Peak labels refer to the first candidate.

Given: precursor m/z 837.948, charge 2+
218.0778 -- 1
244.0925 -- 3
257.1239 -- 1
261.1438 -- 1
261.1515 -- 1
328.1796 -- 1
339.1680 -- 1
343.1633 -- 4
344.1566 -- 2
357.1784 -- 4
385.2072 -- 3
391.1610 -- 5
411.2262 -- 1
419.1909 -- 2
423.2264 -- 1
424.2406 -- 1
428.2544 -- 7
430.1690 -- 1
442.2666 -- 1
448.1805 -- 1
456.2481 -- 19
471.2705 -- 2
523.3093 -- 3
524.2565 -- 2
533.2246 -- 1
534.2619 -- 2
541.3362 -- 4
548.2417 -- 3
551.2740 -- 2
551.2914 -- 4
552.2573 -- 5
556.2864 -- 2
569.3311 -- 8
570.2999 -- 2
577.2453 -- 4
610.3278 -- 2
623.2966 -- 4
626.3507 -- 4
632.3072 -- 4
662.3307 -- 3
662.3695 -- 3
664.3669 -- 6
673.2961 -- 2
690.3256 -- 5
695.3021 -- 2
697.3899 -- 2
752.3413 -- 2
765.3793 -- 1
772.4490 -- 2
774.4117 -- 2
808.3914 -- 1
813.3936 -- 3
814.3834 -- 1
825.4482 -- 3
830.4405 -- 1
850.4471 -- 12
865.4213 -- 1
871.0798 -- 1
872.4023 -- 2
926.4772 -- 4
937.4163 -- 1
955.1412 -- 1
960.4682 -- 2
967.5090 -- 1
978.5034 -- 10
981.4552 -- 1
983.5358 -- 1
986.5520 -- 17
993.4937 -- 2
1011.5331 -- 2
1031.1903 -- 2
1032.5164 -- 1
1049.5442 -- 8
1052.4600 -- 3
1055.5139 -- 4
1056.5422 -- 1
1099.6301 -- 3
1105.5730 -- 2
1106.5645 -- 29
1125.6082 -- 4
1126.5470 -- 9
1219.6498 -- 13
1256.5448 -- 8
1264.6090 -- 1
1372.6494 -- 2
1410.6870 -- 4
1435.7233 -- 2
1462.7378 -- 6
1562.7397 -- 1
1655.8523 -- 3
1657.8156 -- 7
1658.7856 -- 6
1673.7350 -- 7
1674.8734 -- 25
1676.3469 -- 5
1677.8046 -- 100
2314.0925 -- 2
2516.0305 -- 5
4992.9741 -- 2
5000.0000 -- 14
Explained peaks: y(3) +EFK at 423.2264; y(5) +LQ at 664.3669; y(6) +W at 850.4471; y(7) +Q at 978.5034; y(8) +A at 1049.5442; y(9) +G at 1106.5645; y(10) +I at 1219.6498; y(10) 2+ at 610.3278; y(13) +DGA at 1462.7378; b(4) at 385.2072; b(5) +A at 456.2481; b(6) +I at 569.3311; b(7) +G at 626.3507; b(8) +A at 697.3899; b(9) +Q at 825.4482; b(10) +W at 1011.5331; y(4)-NH3 at 534.2619; y(8)-NH3 at 1032.5164; a(5) at 428.2544; a(6) at 541.3362; a(10) at 983.5358; internal-DGA at 244.0925; internal-GAQ at 257.1239; internal-IDGA at 357.1784; internal-QWLQ at 556.2864
Suggested sequence: VIDGAIGAQWLQEFK
Confidence: almost certain
Modifications: none; Molecular formula: C78H119N19O22; Calculated mass: 1673.8777 Da; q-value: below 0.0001; Order not fixed by the main ion series: V1-I2, D3-G4, L11-Q12, E13-K15
Apparently also in the isolation window: FNEWIPNIISSEVK (2+), giving b(3) at 391.1610; b(4) at 577.2453; y(6) at 662.3695; b(5) at 690.3256; y(9) at 986.5520

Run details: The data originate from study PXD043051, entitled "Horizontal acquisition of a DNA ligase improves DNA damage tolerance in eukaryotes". Sample source (organism): Adineta vaga. Sample conditions: material: whole animal soluble protein extract. The peptides result from digestion with trypsin. These spectra were measured on timsTOF Pro.